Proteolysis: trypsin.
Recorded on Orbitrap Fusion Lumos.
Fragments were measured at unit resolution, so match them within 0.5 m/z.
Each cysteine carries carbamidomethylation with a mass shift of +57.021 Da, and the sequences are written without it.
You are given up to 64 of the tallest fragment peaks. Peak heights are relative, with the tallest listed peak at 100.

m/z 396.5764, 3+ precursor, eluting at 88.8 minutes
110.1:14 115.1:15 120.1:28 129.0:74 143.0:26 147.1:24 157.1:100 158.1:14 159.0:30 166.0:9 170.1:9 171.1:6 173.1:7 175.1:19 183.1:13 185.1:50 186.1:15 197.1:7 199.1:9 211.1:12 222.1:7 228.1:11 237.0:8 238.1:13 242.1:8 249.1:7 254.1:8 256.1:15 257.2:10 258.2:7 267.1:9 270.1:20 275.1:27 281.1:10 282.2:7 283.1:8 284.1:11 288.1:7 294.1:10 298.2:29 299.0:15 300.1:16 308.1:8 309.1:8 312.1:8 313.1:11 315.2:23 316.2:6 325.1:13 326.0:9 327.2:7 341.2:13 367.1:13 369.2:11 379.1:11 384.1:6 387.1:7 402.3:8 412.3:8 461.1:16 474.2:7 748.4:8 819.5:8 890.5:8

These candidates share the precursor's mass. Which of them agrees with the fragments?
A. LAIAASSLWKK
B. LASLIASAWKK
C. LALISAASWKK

A
Matches (b and y ions) = 10 for A, 6 for B and 6 for C.

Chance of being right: 99%
Peak labels: 147.1 is y1; 275.1 is y2; 461.1 is y3; 748.4 is y6; 819.5 is y7; 890.5 is y8; 185.1 is b2; 298.2 is b3; 369.2 is b4; 308.1 is b7++; 129.0 is y1-H2O; 157.1 is a2; 270.1 is a3; 341.2 is a4; 159.0 is immonium W